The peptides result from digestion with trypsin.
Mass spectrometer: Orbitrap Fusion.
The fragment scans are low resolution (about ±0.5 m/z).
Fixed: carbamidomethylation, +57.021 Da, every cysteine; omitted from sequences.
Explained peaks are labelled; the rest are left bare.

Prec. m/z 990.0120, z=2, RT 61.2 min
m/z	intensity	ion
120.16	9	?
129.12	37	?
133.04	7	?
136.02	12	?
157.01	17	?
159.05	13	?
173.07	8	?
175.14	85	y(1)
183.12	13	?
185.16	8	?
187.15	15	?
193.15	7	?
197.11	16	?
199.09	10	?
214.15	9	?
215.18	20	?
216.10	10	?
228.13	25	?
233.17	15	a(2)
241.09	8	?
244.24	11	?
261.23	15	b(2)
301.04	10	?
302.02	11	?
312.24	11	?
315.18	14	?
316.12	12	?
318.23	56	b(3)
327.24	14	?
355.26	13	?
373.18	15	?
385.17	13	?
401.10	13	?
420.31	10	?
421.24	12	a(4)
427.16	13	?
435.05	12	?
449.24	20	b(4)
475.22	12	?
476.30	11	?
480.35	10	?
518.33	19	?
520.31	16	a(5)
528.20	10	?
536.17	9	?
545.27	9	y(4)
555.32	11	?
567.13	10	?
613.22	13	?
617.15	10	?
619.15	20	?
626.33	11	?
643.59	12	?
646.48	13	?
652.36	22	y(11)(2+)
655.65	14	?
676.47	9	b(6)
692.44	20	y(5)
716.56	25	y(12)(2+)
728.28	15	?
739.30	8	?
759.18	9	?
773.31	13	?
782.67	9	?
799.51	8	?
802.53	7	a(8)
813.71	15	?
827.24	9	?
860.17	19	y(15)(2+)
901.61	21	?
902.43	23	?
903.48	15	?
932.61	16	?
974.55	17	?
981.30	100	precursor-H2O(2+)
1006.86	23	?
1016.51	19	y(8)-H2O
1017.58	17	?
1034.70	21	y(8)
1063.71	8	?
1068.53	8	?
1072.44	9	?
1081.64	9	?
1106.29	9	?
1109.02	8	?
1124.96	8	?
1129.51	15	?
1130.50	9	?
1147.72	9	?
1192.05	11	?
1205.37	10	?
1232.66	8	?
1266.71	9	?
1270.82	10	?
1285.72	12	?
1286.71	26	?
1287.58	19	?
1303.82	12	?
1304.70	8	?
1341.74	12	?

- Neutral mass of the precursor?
  Subtract 1.00728 from the m/z and multiply the result by 2: 1978.009 Da.

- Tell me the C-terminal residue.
  Arginine, written R.

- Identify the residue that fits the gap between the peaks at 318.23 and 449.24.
  Taking the difference yields 131.01, in agreement with methionine (M), residue mass 131.04.

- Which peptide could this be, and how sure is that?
  FLGMVKPGDQVDFRVDR (0.99)

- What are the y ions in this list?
  y1, y4, y5, y8, y11, y12 and y15.

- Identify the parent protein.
  Fatty acid synthase (MSMEI_4637, I7GCU8), residues 1299 to 1315.